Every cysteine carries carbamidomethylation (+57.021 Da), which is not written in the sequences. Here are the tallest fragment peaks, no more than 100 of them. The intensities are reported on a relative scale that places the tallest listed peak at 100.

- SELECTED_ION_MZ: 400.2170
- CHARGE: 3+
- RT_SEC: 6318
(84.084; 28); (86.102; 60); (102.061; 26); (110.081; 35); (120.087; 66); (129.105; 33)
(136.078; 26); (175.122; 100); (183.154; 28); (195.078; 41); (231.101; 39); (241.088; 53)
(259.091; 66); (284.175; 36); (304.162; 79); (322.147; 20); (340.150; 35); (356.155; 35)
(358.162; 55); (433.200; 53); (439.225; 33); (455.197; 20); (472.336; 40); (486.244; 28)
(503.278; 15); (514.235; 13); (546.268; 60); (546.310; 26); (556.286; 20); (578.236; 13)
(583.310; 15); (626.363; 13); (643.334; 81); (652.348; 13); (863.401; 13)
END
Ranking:
- EEVVVPIEER | almost certain
Modified residues: none; Elemental formula: C52H87N13O19; Theoretical neutral mass: 1197.6241 Da; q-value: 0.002; Protein: Small ribosomal subunit protein uS4 (rpsD, P56011); Protein's organism: Helicobacter pylori; Order not shown by the fragments: P6-I7
Fragment assignments: 175.122 y1 | 304.162 y2 | 433.200 y3 | 643.334 y5 | 259.091 b2 | 358.162 b3 | 340.150 b3-H2O | 439.225 b4-H2O | 231.101 a2

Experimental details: The sample: organism: Helicobacter pylori. Enzymatic digestion was performed using trypsin.